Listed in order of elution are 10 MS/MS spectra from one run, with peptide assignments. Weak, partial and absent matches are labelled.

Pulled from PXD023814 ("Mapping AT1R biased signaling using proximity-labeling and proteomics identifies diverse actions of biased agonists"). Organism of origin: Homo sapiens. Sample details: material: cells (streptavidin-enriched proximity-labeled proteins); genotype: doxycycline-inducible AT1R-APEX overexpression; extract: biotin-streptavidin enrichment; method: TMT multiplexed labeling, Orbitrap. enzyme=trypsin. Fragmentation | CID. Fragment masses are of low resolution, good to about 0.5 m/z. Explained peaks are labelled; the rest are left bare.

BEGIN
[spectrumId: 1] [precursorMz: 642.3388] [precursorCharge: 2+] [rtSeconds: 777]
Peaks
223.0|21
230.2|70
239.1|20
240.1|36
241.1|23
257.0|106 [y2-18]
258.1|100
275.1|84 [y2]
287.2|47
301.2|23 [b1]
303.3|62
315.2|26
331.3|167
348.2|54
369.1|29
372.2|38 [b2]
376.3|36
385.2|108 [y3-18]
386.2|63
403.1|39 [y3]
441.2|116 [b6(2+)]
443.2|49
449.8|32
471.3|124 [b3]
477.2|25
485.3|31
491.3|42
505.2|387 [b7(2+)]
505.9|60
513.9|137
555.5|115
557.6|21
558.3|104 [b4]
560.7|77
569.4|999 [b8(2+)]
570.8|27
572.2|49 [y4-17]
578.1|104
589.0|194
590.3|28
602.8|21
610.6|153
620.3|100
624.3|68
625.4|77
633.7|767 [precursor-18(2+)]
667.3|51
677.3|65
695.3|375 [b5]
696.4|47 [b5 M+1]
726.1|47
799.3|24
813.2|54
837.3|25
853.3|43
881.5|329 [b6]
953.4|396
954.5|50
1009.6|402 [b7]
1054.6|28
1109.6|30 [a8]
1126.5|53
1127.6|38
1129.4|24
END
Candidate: (tmt)-AAVSHWQQQ
Reliability: 0.99
Not ruled out: none
Protein's organism: Homo sapiens; Cleavage: one end was not made by the enzyme

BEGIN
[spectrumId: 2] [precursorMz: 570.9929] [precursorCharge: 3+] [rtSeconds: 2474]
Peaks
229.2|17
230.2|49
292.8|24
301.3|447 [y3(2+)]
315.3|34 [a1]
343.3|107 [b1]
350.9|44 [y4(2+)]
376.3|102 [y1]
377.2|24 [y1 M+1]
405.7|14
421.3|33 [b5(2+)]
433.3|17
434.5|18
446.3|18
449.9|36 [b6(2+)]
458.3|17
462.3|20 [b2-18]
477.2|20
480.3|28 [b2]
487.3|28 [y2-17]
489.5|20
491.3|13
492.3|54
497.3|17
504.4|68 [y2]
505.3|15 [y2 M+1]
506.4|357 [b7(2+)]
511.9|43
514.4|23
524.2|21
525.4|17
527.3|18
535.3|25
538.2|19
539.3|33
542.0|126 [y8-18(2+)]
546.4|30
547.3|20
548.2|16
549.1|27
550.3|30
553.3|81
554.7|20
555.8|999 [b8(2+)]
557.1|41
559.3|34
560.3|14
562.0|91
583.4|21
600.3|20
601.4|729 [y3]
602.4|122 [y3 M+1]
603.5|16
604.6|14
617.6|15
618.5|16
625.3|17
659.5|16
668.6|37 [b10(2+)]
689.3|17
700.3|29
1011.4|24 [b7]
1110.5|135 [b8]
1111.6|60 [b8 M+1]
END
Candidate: (tmt)-LHMDN(deam)GLVPQK(tmt)
Reliability: 0.90
Not ruled out: none
Protein's organism: Homo sapiens

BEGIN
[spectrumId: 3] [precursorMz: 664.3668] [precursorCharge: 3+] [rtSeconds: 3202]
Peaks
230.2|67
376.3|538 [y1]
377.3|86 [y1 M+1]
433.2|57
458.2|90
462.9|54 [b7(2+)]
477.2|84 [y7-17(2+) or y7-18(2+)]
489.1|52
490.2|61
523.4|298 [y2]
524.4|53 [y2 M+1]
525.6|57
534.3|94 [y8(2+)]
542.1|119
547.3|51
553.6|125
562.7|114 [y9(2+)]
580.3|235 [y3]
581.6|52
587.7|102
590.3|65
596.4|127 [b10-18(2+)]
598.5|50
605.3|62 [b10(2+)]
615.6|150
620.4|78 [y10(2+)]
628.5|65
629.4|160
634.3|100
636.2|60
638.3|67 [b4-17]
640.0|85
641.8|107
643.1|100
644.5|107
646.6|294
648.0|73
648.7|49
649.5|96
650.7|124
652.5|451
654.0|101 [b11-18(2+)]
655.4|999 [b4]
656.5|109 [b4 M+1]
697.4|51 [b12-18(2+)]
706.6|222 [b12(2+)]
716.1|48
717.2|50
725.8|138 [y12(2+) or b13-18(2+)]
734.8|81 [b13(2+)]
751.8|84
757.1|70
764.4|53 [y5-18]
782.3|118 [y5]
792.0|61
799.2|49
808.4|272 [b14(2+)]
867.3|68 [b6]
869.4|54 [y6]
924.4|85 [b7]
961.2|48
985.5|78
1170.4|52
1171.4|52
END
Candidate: (tmt)-ALQIPDGPTSDSGFK(tmt)
Reliability: 0.99
Not ruled out: none
Protein's organism: Homo sapiens; Cleavage: one end was not made by the enzyme

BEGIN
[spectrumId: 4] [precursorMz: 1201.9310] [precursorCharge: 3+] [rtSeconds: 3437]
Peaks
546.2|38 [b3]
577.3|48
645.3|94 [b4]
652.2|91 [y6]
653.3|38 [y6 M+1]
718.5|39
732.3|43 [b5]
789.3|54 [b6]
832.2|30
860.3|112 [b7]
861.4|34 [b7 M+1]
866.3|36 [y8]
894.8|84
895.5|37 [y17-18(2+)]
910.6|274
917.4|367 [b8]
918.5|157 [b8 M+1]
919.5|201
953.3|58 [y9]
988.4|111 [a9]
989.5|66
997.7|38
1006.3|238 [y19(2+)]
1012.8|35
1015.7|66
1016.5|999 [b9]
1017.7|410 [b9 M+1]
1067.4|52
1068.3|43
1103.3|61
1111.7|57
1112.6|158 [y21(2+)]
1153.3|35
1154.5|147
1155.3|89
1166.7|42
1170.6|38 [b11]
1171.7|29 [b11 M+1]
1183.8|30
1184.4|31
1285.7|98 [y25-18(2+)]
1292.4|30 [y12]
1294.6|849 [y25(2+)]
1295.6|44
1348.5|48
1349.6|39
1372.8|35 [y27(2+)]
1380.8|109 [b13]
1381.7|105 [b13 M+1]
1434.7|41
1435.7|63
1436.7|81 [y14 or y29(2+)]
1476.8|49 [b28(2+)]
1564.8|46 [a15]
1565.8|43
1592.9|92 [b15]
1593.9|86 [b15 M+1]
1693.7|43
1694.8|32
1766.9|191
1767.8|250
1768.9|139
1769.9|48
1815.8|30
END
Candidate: (tmt)-NTTVSGAGVPGPLPDFGLEESGHSN(deam)STITTSSTR
Reliability: 0.25
Not ruled out: (tmt)-NTTVSGAGVPGPLPDFGLEESGHSNSTITTSSTR via the M+1 peak (0.20)
A deamidated peptide is hard to tell from a heavier isotope of the unmodified one.

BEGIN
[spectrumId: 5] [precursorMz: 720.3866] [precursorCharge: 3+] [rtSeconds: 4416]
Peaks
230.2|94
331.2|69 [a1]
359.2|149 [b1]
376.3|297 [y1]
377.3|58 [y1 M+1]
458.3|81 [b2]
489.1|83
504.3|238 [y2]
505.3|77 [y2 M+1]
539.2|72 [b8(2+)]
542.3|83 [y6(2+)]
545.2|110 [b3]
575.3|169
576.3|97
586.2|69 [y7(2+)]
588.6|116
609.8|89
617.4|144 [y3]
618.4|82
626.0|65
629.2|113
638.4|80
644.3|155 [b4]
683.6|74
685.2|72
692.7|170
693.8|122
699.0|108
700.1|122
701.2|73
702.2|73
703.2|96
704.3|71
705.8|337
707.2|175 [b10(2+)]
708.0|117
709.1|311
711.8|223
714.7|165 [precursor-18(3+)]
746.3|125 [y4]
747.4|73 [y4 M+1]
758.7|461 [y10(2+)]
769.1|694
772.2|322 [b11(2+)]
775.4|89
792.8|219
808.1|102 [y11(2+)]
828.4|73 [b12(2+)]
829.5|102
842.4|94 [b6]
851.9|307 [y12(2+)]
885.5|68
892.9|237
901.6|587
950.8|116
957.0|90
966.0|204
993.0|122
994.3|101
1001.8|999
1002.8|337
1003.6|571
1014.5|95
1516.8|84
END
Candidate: (tmt)-EVSVPTFSWEEIQK(tmt) plus a sodium ion in place of a proton (+21.982 Da), site not determined
Reliability: 0.90
Not ruled out: none
Protein's organism: Homo sapiens

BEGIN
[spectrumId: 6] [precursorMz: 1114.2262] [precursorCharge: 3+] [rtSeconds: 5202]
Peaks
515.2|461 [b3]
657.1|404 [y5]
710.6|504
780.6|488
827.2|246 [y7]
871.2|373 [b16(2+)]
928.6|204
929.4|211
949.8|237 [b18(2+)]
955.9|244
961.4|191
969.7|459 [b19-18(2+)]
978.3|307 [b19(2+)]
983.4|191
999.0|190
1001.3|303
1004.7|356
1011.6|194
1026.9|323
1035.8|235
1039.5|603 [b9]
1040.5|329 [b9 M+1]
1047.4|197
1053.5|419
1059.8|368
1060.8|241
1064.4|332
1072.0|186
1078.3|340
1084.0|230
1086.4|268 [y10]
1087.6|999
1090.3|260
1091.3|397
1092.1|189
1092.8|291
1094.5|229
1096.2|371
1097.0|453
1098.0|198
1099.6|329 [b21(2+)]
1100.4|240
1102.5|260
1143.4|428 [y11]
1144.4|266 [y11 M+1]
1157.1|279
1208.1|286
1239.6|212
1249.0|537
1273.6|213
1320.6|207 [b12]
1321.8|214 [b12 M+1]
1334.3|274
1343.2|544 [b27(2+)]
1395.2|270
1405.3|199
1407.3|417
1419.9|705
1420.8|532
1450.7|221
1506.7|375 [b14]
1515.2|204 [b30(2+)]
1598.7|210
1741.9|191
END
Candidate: (tmt)-VGEPGQAGNPALVSAYGTGLEGGTTGIQSEFF
Reliability: 0.90
Not ruled out: none
Protein's organism: Homo sapiens; Cleavage: one end was not made by the enzyme

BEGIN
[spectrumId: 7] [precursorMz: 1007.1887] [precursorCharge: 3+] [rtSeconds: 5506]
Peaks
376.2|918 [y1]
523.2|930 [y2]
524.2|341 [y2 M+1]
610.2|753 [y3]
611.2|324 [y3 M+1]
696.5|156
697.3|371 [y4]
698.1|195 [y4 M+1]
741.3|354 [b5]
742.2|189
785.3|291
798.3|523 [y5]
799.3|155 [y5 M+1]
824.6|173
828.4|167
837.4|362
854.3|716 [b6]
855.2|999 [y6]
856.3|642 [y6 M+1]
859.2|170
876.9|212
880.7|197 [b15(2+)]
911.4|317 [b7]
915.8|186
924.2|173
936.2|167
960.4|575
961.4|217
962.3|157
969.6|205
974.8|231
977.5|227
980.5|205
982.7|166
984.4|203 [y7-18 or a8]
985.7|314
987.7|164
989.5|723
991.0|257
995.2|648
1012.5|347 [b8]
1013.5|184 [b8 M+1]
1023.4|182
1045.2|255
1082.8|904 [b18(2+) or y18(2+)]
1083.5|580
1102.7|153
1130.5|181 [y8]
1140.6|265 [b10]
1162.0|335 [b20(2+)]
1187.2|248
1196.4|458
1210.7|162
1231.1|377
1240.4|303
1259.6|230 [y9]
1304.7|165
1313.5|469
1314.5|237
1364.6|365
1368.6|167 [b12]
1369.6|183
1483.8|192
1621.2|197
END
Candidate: (tmt)-DPAEVLGTGAEVDYLEQFGTSSFK(tmt) via the M+1 peak
Reliability: 0.99
Not ruled out: none
Protein's organism: Homo sapiens

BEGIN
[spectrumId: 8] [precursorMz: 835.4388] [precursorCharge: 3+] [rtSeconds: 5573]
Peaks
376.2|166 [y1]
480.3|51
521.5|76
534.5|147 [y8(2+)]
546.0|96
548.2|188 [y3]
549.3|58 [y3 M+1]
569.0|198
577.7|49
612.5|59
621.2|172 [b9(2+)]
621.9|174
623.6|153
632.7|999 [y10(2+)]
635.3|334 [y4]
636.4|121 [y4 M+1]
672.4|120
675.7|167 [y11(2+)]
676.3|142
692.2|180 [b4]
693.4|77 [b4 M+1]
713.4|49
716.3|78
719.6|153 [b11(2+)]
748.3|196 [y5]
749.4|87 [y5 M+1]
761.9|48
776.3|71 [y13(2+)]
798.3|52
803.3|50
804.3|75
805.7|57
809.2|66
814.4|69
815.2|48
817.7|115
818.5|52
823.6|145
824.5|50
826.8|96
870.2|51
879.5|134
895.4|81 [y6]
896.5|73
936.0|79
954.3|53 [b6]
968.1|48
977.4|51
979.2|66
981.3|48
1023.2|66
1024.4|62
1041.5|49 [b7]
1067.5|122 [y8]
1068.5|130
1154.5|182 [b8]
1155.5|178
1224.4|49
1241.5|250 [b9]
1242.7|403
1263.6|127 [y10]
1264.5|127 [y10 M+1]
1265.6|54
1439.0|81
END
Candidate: (tmt)-YDAIFDSLSPVN(deam)GFLSGDK(tmt)
Reliability: 0.90
Not ruled out: none
Protein's organism: Homo sapiens

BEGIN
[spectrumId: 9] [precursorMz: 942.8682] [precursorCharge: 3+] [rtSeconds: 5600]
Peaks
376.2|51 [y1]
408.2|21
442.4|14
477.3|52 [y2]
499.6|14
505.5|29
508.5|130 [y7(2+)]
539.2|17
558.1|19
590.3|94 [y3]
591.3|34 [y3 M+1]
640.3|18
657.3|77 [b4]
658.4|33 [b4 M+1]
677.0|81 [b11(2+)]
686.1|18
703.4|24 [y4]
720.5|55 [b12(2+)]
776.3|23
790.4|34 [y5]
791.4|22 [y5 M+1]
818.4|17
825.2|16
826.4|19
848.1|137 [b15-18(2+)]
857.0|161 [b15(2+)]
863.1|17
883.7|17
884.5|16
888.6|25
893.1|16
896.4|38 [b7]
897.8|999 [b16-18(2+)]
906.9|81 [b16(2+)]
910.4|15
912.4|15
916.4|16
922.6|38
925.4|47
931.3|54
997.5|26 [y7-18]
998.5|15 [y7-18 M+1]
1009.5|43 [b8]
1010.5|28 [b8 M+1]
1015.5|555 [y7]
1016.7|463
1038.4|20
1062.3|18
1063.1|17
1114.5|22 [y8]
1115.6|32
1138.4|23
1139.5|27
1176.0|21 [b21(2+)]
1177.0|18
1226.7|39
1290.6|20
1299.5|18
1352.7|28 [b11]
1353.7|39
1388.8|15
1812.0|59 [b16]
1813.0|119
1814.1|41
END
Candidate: (tmt)-SLNLPAAIEDVSGDTVPQSILTK(tmt)
Reliability: 0.99
Not ruled out: none
Protein's organism: Homo sapiens; Cleavage: one end was not made by the enzyme

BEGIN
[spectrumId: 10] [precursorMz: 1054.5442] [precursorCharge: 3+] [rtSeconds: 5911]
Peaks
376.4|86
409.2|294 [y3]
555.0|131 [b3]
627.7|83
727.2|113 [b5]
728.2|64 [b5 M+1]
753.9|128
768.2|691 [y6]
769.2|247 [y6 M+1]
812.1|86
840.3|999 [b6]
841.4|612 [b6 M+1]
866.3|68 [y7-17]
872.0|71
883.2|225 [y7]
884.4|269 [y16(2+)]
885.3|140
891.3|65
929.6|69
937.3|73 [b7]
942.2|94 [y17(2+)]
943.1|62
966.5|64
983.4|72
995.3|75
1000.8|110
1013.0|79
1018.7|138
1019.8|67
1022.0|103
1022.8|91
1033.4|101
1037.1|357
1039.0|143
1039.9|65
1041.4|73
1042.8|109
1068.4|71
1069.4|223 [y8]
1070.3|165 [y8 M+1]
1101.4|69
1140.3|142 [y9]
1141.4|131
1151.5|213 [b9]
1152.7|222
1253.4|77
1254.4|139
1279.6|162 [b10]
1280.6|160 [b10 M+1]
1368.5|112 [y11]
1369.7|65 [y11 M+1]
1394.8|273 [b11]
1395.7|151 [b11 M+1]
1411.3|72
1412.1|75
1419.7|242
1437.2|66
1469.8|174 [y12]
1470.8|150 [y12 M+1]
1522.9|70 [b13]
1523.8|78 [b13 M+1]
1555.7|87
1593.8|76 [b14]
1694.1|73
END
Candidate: (tmt)-LPDTALPTLQN(deam)GAAVTDLAWDPFDPHR
Reliability: 0.85
Not ruled out: none
Protein's organism: Homo sapiens